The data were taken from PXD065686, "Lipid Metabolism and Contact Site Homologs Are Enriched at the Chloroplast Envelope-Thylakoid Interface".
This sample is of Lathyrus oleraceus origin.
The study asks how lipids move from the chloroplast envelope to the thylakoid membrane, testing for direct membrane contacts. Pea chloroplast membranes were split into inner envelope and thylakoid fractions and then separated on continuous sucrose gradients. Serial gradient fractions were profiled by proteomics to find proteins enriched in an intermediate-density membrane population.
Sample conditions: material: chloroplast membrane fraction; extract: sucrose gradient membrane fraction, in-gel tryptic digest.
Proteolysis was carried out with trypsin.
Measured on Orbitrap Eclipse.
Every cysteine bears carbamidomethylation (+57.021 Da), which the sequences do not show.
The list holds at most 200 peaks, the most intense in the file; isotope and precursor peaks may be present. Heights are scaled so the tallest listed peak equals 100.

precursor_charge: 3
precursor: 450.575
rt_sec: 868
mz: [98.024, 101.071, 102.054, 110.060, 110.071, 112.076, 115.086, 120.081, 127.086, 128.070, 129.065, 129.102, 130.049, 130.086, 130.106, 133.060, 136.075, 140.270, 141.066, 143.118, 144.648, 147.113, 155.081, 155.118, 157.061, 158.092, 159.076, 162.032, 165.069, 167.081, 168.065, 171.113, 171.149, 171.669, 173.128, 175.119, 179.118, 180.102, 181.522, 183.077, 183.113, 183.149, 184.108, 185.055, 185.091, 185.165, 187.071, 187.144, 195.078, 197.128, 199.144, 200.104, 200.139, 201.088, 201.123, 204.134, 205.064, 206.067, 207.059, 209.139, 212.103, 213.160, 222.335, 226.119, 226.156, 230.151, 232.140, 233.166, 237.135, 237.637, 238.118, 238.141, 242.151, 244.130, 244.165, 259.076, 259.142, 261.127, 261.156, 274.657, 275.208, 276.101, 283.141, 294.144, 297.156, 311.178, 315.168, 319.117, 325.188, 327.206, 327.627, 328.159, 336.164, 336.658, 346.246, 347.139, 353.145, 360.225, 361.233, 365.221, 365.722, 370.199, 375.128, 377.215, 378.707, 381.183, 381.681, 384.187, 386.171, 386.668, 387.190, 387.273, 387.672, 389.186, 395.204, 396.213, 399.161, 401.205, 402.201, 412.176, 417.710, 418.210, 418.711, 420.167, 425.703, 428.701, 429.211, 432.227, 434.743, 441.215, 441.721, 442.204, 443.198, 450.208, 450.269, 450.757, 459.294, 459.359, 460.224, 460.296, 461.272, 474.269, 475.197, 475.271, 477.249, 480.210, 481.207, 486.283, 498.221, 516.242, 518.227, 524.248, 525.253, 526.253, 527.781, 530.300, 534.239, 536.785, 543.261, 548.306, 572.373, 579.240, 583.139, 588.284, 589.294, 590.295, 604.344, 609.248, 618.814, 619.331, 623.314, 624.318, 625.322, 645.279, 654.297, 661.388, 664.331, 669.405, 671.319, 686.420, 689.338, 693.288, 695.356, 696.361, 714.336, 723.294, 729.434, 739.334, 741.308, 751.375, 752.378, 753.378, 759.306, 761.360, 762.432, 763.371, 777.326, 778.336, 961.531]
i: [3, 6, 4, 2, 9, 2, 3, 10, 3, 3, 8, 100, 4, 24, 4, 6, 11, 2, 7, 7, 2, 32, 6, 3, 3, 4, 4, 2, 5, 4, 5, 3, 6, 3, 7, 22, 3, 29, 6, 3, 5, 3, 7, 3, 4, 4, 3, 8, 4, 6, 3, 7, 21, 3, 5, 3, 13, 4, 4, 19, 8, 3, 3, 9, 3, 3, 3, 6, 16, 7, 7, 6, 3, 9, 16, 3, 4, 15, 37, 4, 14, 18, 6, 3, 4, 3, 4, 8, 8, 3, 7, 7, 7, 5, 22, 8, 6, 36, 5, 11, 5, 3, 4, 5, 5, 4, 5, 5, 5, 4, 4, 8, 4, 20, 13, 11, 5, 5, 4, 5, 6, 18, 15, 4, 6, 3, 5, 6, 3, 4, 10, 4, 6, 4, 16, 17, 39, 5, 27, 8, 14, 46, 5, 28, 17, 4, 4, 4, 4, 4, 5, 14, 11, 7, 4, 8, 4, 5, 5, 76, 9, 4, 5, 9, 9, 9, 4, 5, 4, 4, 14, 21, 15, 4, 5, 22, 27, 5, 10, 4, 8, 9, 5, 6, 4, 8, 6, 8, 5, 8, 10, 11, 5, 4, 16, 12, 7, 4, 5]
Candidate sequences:
1. IM[+15.9949]QAQTLSDAKK, confident
Mods: oxidation on M2
Monoisotopic mass: 1348.7021 Da
Matched intensity: 28%
Bonds covered: 11 of 11
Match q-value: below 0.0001
From protein: Endoplasmin homolog (KIW84_060072, A0A9D4VYL1)
Protein's organism: Pisum sativum
Precursor neutral mass: 1348.703 Da
Order not shown by the fragments: none
Fragment ions: 101.071 = imm Q; 129.102 = y(1)-H2O+; 130.086 = y(1)-NH3+; 130.106 = y(1)-H2O+ iso1; 147.113 = y(1)+; 197.128 = b(2)-CH4SO+; 261.127 = b(2)+; 274.657 = y(5)++; 275.208 = y(2)+; 315.168 = DAK internal; 325.188 = b(3)-CH4SO+; 328.159 = QAQ internal; 346.246 = y(3)+; 347.139 = M[+15.9949]QA internal; 387.190 = LSDA internal; 389.186 = b(3)+; 402.201 = SDAK internal; 429.211 = QAQT internal; 432.227 = a(4)+; 443.198 = b(4)-NH3+; 460.224 = b(4)+; 461.272 = y(4)+; 475.197 = M[+15.9949]QAQ internal; 530.300 = y(5)-H2O+; 536.785 = y(10)-NH3++; 548.306 = y(5)+; 588.284 = b(5)+; 618.814 = y(11)++; 661.388 = y(6)+; 671.319 = b(6)-H2O+; 689.338 = b(6)+; 762.432 = y(7)+; 961.531 = y(9)+